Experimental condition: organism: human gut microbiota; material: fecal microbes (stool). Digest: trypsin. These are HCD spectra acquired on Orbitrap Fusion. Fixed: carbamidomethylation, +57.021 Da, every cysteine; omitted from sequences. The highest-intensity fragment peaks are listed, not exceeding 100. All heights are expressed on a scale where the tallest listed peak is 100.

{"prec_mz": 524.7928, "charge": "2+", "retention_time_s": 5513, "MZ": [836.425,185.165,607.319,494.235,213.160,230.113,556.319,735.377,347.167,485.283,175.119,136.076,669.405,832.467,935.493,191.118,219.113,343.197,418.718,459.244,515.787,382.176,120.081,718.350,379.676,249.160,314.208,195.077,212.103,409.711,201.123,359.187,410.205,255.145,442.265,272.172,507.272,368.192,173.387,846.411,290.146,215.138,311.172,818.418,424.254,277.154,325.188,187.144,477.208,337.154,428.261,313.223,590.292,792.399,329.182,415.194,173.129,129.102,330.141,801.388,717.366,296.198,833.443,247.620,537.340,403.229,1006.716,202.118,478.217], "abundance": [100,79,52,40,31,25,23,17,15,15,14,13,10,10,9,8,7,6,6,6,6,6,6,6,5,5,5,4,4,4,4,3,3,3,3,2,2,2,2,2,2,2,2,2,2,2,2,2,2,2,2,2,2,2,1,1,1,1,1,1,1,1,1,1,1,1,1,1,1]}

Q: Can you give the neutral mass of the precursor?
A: 1047.571 Da, the result of (m/z minus 1.00728) times 2.

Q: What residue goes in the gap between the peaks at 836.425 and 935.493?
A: The step is 99.068; valine (V) has residue mass 99.068 and matches it.

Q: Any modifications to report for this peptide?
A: No reportable modification.

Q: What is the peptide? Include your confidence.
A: LVTQLFGDR (0.99)

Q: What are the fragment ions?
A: 175.119 [y1] | 290.146 [y2] | 347.167 [y3] | 494.235 [y4] | 247.620 [y4^2] | 607.319 [y5] | 735.377 [y6] | 368.192 [y6^2] | 836.425 [y7] | 418.718 [y7^2] | 935.493 [y8] | 213.160 [b2] | 314.208 [b3] | 442.265 [b4] | 330.141 [y3-NH3] | 477.208 [y4-NH3] | 590.292 [y5-NH3] | 717.366 [y6-H2O] | 718.350 [y6-NH3] | 359.187 [y6-H2O^2] | 818.418 [y7-H2O] | 409.711 [y7-H2O^2] | 410.205 [y7-NH3^2] | 459.244 [y8-H2O^2] | 296.198 [b3-H2O] | 424.254 [b4-H2O] | 537.340 [b5-H2O] | 185.165 [a2] | 515.787 [prec-H2O^2] | 173.129 [internal VT-CO] | 201.123 [internal VT] | 202.118 [internal TQ-CO] | 212.103 [internal TQ-H2O] | 230.113 [internal TQ] | 311.172 [internal VTQ-H2O] | 325.188 [internal TQL-H2O] | 329.182 [internal VTQ] | 343.197 [internal TQL] | 120.081 [Imm-F]

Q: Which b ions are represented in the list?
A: b2, b3 and b4.

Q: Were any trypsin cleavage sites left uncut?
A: Missed sites: 0.

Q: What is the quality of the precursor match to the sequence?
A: The m/z calculates to 524.7929, so the error is -0.2 ppm.

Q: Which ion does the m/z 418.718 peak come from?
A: The m/z 418.718 peak is y7^2, meaning the last 7 residues (TQLFGDR), charge 2+.